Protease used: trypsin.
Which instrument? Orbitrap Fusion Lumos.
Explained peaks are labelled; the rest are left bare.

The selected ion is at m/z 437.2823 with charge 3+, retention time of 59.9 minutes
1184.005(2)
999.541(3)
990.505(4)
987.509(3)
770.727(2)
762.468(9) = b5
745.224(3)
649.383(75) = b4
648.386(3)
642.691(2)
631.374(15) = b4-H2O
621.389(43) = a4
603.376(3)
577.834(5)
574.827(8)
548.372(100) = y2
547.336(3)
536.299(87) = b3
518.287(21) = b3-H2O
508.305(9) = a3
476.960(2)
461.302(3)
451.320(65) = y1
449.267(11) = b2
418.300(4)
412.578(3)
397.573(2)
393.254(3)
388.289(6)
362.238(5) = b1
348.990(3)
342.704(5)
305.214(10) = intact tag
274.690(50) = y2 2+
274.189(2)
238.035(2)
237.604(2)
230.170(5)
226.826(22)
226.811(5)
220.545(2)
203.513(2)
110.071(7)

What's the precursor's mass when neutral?
The value is 1308.825 Da, the product of (m/z − 1.00728) and 3.

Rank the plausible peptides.
[TMTpro]-GSSLLPK[TMTpro]
How sure: 95%

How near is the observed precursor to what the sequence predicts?
The calculated m/z equals 437.2827; accordingly, the error equals -0.9 ppm.